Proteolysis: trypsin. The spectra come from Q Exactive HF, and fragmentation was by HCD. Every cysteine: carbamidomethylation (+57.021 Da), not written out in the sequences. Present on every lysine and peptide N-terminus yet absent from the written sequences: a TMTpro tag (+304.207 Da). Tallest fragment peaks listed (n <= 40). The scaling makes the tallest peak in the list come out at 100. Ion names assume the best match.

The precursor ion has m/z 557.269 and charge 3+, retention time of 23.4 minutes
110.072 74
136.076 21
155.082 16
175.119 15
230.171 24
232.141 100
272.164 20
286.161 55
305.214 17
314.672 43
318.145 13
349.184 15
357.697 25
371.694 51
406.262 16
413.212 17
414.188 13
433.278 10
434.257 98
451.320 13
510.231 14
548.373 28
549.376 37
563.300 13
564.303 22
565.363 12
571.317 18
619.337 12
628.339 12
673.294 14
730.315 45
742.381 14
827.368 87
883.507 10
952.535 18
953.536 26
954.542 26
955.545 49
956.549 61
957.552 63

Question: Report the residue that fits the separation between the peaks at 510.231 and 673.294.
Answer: Peak-to-peak difference 163.063; matches tyrosine (Y), residue mass 163.063.

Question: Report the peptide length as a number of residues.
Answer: Number of residues: 12.

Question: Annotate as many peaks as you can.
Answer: y1 +R 175.12; y2 +G 232.14; y4 +YD 510.23; y5 +Y 673.29; y6 +G 730.32; y7 +P 827.37; y7++ 414.19; b1 +E 434.26; b2 +H 571.32; b2++ 286.16; b3 +G 628.34; b3++ 314.67; b4 +N 742.38; b4++ 371.69; b5-H2O++ 413.21; a1 406.26; PG internal 155.08; PGY internal 318.15; immonium H 110.07; immonium Y 136.08; cleaved tag 305.21

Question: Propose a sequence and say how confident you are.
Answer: EHGNTPGYYDGR, 99%

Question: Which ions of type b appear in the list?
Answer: b1, b2, b3 and b4.

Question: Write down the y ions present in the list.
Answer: y1, y2, y4, y5, y6 and y7.